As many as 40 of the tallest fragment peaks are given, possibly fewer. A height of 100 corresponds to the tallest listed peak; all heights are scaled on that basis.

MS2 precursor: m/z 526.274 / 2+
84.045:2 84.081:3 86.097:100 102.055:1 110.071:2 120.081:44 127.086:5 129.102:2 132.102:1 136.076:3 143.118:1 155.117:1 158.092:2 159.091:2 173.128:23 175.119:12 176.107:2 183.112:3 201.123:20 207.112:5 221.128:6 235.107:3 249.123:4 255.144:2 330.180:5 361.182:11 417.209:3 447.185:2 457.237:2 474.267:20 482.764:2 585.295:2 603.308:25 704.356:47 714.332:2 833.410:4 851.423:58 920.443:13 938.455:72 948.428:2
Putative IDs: {"ISFTELGER": "99%"}
Monoisotopic mass: 1050.5346 Da; Explained intensity: 94%; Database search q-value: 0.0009
Peaks accounted for:
mz,ion
84.045,immonium E-H2O
86.097,immonium L/I
102.055,immonium E
120.081,immonium F
158.092,y1-NH3
173.128,a2
175.119,y1
183.112,b2-H2O
201.123,b2
207.112,internal SF-CO
221.128,internal FT-CO
235.107,internal SF
249.123,internal FT
330.180,b3-H2O
361.182,y3
417.209,y7-H2O^2
457.237,y4-NH3
474.267,y4
585.295,y5-H2O
603.308,y5
704.356,y6
833.410,y7-H2O
851.423,y7
920.443,y8-H2O
938.455,y8

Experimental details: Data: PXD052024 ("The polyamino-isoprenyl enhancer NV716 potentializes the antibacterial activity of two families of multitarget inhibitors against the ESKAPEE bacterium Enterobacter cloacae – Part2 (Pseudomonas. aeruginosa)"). Taxonomy: Pseudomonas aeruginosa BWHPSA046. The sample: strain: PAO1; material: total cell lysate; extract: streptavidin enrichment of desthiobiotin-clicked proteins. Digestion was done with trypsin. The experiment used Q Exactive Plus as its mass spectrometer. Processing: isotope clusters collapsed and converted to charge 1; other peaks left as measured.